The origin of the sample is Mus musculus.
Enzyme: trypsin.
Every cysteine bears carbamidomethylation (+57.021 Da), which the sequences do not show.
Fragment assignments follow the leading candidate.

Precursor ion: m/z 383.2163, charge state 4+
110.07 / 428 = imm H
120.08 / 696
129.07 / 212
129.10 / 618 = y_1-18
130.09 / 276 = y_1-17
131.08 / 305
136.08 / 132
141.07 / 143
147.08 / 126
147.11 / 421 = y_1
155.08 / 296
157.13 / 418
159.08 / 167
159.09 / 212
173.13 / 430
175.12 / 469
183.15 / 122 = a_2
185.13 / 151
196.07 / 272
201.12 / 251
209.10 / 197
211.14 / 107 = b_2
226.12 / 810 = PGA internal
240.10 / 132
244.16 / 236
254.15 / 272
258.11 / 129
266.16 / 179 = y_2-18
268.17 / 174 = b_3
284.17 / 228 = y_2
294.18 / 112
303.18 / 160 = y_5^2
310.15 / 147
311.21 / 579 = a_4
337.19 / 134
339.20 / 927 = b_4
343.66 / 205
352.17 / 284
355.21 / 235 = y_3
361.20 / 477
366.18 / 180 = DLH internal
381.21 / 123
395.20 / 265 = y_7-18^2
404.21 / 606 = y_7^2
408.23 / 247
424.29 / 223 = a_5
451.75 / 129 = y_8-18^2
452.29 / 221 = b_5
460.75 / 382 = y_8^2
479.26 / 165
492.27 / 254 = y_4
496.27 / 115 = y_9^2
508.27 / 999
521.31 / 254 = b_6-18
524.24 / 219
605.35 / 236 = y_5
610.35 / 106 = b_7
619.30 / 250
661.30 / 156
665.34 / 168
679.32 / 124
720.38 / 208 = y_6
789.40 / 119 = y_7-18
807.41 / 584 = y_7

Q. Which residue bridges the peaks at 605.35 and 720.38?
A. They sit 115.03 apart, and that matches aspartate (D) (residue mass 115.03).

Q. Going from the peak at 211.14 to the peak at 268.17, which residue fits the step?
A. Gap of 57.03 observed, consistent with residue mass 57.02 for glycine (G).

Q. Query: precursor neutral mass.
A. 1528.836 Da, found by subtracting 1.00728 from the m/z and multiplying the difference by 4.

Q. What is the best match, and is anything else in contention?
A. LPGALSALSDLHAHK (99%)